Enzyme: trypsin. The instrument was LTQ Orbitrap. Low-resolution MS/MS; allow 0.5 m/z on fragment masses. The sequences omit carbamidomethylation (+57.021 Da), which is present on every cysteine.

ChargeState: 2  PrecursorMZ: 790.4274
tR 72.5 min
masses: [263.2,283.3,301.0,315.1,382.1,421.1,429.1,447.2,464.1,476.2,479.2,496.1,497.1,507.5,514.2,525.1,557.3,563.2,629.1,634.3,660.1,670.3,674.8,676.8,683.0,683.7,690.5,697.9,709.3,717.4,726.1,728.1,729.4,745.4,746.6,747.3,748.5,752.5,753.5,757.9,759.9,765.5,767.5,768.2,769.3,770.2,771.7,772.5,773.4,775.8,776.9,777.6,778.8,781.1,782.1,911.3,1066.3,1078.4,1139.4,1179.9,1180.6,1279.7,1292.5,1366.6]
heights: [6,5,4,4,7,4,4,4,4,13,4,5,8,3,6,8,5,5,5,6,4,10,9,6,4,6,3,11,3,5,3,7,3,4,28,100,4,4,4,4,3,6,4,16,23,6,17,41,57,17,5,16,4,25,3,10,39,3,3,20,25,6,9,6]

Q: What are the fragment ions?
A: y(5) (557.3); y(6) +L (670.3); y(7) +V (769.3); y(10) +PTV (1066.3); y(11) +N (1180.6); y(12) +V (1279.7); b(3) +VNS (301.0); b(5) +VN (514.2); y(9)-H2O²⁺ (476.2); y(13)-H2O²⁺ (674.8); b(3)-H2O (283.3); b(4)-H2O (382.1); b(5)-H2O (496.1); b(5)-NH3 (497.1); prec-H2O²⁺ (781.1); y(7) isotope (770.2)

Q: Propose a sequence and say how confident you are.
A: VNSVNPTVVLTDMGK[+6.0201] (secure, 99%)